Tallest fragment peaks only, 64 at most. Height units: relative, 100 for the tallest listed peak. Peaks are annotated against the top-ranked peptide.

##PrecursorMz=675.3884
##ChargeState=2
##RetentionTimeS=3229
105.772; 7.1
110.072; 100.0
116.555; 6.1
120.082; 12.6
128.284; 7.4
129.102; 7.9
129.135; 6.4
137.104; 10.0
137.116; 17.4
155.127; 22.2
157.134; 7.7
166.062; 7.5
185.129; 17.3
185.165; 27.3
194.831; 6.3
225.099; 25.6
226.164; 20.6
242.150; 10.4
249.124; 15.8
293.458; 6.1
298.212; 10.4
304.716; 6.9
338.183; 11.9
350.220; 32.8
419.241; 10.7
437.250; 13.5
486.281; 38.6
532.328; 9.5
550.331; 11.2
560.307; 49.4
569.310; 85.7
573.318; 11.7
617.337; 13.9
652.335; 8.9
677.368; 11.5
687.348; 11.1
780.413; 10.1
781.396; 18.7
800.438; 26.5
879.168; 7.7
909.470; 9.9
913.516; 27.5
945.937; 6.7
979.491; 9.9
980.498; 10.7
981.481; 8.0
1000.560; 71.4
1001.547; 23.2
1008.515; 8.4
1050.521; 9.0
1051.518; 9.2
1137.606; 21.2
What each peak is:
imm. H 110.072
y1-18 137.116
y1 155.127
a2 185.165
internal HS 225.099
y2 226.164
internal IHS 338.183
b3 350.220
b4-18 419.241
b4 437.250
y4 486.281
b5-18 532.328
b5 550.331
y10-18^2+ 560.307
y10^2+ 569.310
y5 573.318
y11-17^2+ 617.337
y6 687.348
y7 800.438
y8 913.516
y9 1000.560
y10 1137.606
Ranked matches: {"VIHSILNSPYAK[+8.0142]": 0.99}
Formula: C56[13C]6H100N14[15N]2O17 | Error: +2.1 ppm | Intensity explained: 69% | Cleavages seen: 9 of 11 | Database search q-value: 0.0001 | Observed mass: 1348.762 Da | Order not fixed by the main ion series: V1-I2, P9-Y10

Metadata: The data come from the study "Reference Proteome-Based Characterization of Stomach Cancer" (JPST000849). Sample organism: Homo sapiens. Conditions of this sample: strain: SNU-1; material: cells; health: stomach cancer; fraction: fraction 7. Protein cleavage by trypsin. Setup: Q Exactive, HCD.